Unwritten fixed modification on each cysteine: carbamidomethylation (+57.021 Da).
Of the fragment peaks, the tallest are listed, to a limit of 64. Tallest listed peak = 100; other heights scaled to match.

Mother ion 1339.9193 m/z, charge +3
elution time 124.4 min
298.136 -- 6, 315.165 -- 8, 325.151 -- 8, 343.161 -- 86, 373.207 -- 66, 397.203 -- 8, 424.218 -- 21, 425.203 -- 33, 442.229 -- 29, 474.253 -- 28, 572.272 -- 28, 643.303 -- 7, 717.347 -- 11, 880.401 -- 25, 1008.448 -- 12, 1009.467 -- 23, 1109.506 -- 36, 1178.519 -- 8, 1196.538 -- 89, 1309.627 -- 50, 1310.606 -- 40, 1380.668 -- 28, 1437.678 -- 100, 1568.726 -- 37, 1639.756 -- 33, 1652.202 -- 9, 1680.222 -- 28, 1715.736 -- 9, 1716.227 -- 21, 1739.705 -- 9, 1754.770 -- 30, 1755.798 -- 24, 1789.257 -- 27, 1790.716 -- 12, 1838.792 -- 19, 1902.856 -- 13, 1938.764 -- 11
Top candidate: QDVVFAGGGEEEHWSQSCLFDAMGALSTQYNETPEK
Reliability: 90%
Bond coverage: 15 of 35; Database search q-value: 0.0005; Source protein: 3-oxoacyl-[acyl-carrier-protein] synthase 1 (fabB, Q02K94); Species: Pseudomonas aeruginosa; Measured neutral mass: 4016.736 Da; Residues the ladder does not order: Q1-V3, F5-G7, G8-F20, Y30-E32, P34-K36
Fragment matches:
298.136 -- 6 = ?, 315.165 -- 8 = a3, 325.151 -- 8 = b3-H2O, 343.161 -- 86 = b3, 373.207 -- 66 = y3, 397.203 -- 8 = ?, 424.218 -- 21 = b4-H2O, 425.203 -- 33 = b4-NH3, 442.229 -- 29 = b4, 474.253 -- 28 = y4, 572.272 -- 28 = b5-NH3, 643.303 -- 7 = b6-NH3, 717.347 -- 11 = b7, 880.401 -- 25 = y7, 1008.448 -- 12 = y8, 1009.467 -- 23 = ?, 1109.506 -- 36 = y9, 1178.519 -- 8 = y10-H2O, 1196.538 -- 89 = y10, 1309.627 -- 50 = y11, 1310.606 -- 40 = ?, 1380.668 -- 28 = y12, 1437.678 -- 100 = y13, 1568.726 -- 37 = y14, 1639.756 -- 33 = y15, 1652.202 -- 9 = ?, 1680.222 -- 28 = ?, 1715.736 -- 9 = ?, 1716.227 -- 21 = ?, 1739.705 -- 9 = b16-NH3, 1754.770 -- 30 = y16, 1755.798 -- 24 = ?, 1789.257 -- 27 = ?, 1790.716 -- 12 = ?, 1838.792 -- 19 = ?, 1902.856 -- 13 = ?, 1938.764 -- 11 = ?

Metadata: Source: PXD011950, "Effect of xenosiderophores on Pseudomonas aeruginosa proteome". This one is from Pseudomonas aeruginosa PAO1. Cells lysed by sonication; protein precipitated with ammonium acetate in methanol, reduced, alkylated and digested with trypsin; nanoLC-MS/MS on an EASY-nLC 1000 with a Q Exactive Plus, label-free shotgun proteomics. Enzyme: trypsin.